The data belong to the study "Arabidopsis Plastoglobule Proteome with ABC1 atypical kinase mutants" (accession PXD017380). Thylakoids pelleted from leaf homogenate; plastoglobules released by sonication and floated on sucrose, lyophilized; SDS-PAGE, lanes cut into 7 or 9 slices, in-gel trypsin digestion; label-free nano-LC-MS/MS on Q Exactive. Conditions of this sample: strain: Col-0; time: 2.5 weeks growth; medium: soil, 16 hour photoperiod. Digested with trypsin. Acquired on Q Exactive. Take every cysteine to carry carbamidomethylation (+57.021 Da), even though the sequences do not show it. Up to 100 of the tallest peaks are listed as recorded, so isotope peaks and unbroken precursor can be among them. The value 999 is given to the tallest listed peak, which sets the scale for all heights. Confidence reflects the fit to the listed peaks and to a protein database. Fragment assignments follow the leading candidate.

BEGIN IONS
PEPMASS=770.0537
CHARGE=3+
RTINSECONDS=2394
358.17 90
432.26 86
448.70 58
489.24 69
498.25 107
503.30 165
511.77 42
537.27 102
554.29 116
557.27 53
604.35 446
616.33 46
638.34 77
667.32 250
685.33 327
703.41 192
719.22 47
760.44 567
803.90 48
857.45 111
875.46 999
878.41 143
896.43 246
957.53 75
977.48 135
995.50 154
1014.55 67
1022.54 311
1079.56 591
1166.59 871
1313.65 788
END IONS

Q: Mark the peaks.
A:
y4 432.26
y5 +A 503.30
y6 +T 604.35
y7 +V 703.41
y8 +G 760.44
y9 +N(deam) 875.46
y10 +F 1022.54
y10 2+ 511.77
y11 +G 1079.56
y12 +S 1166.59
y13 +F 1313.65
b4 358.17
b6 +PV 554.29
b7 +M 685.33
b9 +PN 896.43
b10 +V 995.50
y9-H2O 857.45
y16-NH3 2+ 803.90
b6-NH3 537.27
b7-H2O 667.32
b9-H2O 878.41
b10-H2O 977.48
int PVMPNV 638.34

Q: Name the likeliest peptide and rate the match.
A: QTGAPVMPNVFSGFN(deam)GVTASVAR
Chance of being right: 0.99

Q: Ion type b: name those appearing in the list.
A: b4, b6, b7, b9 and b10.

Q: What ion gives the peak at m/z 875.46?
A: The signal at m/z 875.46 is annotated y9: the last 9 residues (NGVTASVAR), charge 1+.